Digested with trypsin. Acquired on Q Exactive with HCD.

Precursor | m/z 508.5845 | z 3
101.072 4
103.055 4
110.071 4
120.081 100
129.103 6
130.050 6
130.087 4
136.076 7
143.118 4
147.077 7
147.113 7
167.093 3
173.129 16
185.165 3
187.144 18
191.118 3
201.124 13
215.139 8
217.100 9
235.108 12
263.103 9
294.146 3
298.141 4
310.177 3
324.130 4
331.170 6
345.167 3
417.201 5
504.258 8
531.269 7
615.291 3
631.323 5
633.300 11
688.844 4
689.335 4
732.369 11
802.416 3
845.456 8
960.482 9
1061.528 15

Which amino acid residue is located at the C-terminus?
Lysine [K].

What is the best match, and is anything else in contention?
FDSLTDLVEH(cam)YK - 0.90

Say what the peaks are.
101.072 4 unknown
103.055 4 unknown
110.071 4 immonium H
120.081 100 immonium F
129.103 6 y1-H2O
130.050 6 unknown
130.087 4 y1-NH3
136.076 7 immonium Y
143.118 4 unknown
147.077 7 y2-NH3^2
147.113 7 y1
167.093 3 unknown
173.129 16 internal-SL-CO
185.165 3 unknown
187.144 18 internal-LT-CO
191.118 3 unknown
201.124 13 internal-SL
215.139 8 internal-LT
217.100 9 unknown
235.108 12 a2
263.103 9 b2
294.146 3 unknown
298.141 4 unknown
310.177 3 y2
324.130 4 internal-EH(cam)
331.170 6 unknown
345.167 3 unknown
417.201 5 internal-DSLT
504.258 8 y3
531.269 7 y8^2
615.291 3 y4-H2O
631.323 5 y10^2
633.300 11 y4
688.844 4 y11^2
689.335 4 unknown
732.369 11 y5
802.416 3 unknown
845.456 8 y6
960.482 9 y7
1061.528 15 y8

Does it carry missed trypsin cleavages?
Zero.

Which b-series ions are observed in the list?
b2.